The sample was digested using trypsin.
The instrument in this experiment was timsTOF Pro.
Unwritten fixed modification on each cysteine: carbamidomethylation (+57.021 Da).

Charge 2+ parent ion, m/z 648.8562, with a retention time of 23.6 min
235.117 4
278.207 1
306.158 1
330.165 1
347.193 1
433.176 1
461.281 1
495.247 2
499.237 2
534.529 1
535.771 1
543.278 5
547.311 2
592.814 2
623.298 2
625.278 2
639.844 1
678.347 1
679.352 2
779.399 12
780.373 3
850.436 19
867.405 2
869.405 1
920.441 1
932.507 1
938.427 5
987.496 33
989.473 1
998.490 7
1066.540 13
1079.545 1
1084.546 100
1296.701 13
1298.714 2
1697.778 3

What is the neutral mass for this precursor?
In daltons, 1295.698, from (m/z − 1.00728) × 2.

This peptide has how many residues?
12 residues long.

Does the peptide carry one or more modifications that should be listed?
No, none to report.

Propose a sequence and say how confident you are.
IVPHATMSIEAK, 0.99

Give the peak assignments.
| m/z | ion |
|---|---|
| 347.193 | y3 |
| 547.311 | y5 |
| 678.347 | y6 |
| 779.399 | y7 |
| 850.436 | y8 |
| 987.496 | y9 |
| 1084.546 | y10 |
| 330.165 | y3-17 |
| 1066.540 | y10-18 |
| 932.507 | b9-18 |
| 639.844 | precursor-18^2 |
| 1296.701 | precursor |
| 235.117 | internal-PH |
| 306.158 | internal-PHA |
| 625.278 | internal-PHATMS |